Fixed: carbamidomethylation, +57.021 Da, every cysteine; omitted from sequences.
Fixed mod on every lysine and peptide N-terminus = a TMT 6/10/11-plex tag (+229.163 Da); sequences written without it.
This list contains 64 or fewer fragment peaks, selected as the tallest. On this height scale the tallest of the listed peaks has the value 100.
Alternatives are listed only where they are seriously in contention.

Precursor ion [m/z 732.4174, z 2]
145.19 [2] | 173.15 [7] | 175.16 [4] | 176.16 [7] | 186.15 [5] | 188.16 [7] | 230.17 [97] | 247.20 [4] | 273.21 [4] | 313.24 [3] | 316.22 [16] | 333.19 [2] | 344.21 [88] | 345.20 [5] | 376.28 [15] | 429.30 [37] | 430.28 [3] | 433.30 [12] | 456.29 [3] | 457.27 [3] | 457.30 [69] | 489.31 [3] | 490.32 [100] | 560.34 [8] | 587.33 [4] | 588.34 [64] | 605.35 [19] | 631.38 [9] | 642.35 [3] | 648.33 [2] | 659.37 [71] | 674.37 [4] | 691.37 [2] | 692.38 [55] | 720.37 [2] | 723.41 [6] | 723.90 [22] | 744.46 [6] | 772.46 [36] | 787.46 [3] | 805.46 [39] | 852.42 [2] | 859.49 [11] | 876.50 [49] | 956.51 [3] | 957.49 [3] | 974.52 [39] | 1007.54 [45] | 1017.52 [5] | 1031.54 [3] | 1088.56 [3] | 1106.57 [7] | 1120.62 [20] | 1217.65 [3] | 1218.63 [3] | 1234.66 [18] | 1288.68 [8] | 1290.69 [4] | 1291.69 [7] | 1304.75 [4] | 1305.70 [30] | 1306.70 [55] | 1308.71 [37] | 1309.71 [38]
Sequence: NIMALSDGGK
P(correct): 99%
PTMs: only the fixed ones
Chemical formula: C57[13C]8H112N14[15N]2O19S
Monoisotopic mass: 1462.8219 Da
Error: -1.2 ppm
Share of listed intensity explained: 77%
Backbone bonds with an ion: 9 of 9
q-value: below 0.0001
Protein: Calbindin (Calb1, P12658)
Residues: 237-246
Observed mass: 1462.820 Da
Matched peaks: y3 at 490.32, intact tag at 230.17, b1 at 344.21, b4 at 659.37, b2 at 457.30, b3 at 588.34, y5 at 692.38, y7 at 876.50, y8 at 1007.54, y6 at 805.46, b7 at 974.52, a2 at 429.30, b5 at 772.46, precursor-NH3++ at 723.90, y9 at 1120.62, y4 at 605.35, a1 at 316.22, y1 at 376.28, y2 at 433.30, b6 at 859.49, a4 at 631.38, a3 at 560.34, precursor-H2O++ at 723.41, a5 at 744.46, y4-H2O at 587.33, y5-H2O at 674.37, b8 at 1031.54, b7-H2O at 956.51, y6-H2O at 787.46, b9 at 1088.56, b4-NH3 at 642.35, b7-NH3 at 957.49

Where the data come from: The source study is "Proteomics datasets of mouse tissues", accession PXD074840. Sample species: Mus musculus. Sample conditions: strain: C57BL/6N; sex: male and female mixed in TMT set. Enzyme used for proteolysis: trypsin. The instrument was Orbitrap Exploris 240, and the fragmentation method was HCD.